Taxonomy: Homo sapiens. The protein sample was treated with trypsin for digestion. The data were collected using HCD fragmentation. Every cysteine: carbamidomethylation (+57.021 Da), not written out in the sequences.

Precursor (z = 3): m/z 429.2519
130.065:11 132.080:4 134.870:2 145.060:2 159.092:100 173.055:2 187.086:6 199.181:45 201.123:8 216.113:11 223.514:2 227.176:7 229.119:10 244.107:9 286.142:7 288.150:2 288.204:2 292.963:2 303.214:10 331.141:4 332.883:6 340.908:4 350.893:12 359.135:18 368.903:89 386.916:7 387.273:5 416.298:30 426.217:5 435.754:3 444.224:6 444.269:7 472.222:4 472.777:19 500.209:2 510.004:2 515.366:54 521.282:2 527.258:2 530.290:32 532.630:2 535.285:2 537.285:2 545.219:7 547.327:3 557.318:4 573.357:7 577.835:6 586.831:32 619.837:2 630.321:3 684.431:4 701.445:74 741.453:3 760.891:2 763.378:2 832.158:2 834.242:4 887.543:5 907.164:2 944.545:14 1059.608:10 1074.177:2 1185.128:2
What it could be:
1) LLDGWWVIRK	0.99
Mods: none
Chemical formula: C63H96N16O13
Explained intensity: 66%
Bond coverage: 8 of 9
Order taken from the database: R9-K10
Peaks accounted for: internal DG-CO = 145.060, W immonium = 159.092, internal DG = 173.055, a_2 = 199.181, internal LD-CO = 201.123, internal GW-CO = 216.113, b_2 = 227.176, internal LD = 229.119, internal GW = 244.107, internal LDG = 286.142, y_2 = 303.214, internal DGW = 359.135, y_3 = 416.298, y_6-NH3²⁺ = 435.754, y_6²⁺ = 444.269, internal LDGW = 472.222, y_7²⁺ = 472.777, y_4 = 515.366, y_8-H2O²⁺ = 521.282, y_8²⁺ = 530.290, y_9²⁺ = 586.831, y_5 = 701.445, y_7 = 944.545